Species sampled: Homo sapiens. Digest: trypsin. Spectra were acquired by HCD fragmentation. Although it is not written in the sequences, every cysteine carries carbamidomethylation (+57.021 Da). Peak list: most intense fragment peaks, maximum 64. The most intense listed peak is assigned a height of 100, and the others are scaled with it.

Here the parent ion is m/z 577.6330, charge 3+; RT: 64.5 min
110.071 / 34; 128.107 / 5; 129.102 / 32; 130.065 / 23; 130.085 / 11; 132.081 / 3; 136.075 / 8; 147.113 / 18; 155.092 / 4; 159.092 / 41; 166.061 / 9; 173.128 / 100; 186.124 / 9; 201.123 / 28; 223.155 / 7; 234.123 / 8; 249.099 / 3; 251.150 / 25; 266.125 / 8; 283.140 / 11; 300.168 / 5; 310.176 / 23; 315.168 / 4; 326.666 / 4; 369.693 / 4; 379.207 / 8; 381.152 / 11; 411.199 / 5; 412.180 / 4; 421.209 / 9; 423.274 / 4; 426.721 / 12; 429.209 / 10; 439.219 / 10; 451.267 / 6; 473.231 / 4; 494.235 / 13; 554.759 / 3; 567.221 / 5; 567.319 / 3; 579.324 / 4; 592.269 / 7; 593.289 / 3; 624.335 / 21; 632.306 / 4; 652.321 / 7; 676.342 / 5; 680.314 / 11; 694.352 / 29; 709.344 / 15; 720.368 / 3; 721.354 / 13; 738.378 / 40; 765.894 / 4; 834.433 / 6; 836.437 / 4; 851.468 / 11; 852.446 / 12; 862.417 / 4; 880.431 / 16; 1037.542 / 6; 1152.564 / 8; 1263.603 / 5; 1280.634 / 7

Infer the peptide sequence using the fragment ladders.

Precursor neutral mass is 1729.877 Da (m/z 577.6330, charge state 3+).

y series, read from the C-terminus, beginning at water plus a proton (19.018):
y1 147.113: +128.095 = K
y2 310.176: +163.063 = Y
y3 439.219: +129.043 = E
y4 567.319: +128.100 = K
y5 624.335: +57.016 = G
y6 738.378: +114.043 = N
y7 851.468: +113.090 = L/I
y8 1037.542: +186.074 = W
y9 1152.564: +115.022 = D
y10 1280.634: +128.070 = Q
The gap from the last y ion to the whole peptide (MH+) is 450.25, which corresponds to a gap, not read here

The b ions, taken from the N-terminus, build up from a proton (1.007):
b2 201.123: +200.116 = perhaps L/I + S, or T + V (order unknown)
b4 451.267: +250.144 = perhaps H + L/I (order unknown)
b5 579.324: +128.057 = Q
b6 694.352: +115.028 = D
b7 880.431: +186.079 = W

So far the sequence reads [gap 200.116][gap 250.144]QDWLNGKEYK, with masses in place of the unread parts. L = Leu or Ile.

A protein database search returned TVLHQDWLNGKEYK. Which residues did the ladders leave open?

TV weighs 200.116, for the gap of 200.116.
LH weighs 250.143, for the gap of 250.144.
Its calculated mass is 1729.879 Da, and the precursor gives 1729.877.

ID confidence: very strong, 99%
Peak identities: imm H = 110.071, y1-H2O+ = 129.102, y1-NH3+ = 130.085, imm Y = 136.075, y1+ = 147.113, imm W = 159.092, a2+ = 173.128, int GK = 186.124, b2+ = 201.123, int LH-CO = 223.155, int LH = 251.150, int HQ = 266.125, int NGK = 300.168, y2+ = 310.176, int GKE = 315.168, y6++ = 369.693, int LHQ = 379.207, int HQD = 381.152, y3-H2O+ = 421.209, a4+ = 423.274, int NGKE = 429.209, y3+ = 439.219, b4+ = 451.267, y11+++ = 473.231, int LHQD = 494.235, y4+ = 567.319, b5+ = 579.324, y5+ = 624.335, y10-NH3++ = 632.306, b6-H2O+ = 676.342, b6+ = 694.352, y11++ = 709.344, y6-H2O+ = 720.368, y6-NH3+ = 721.354, y6+ = 738.378, y12++ = 765.894, y7-NH3+ = 834.433, y7+ = 851.468, b7-H2O+ = 862.417, b7+ = 880.431, y8+ = 1037.542, y9+ = 1152.564, y10-NH3+ = 1263.603, y10+ = 1280.634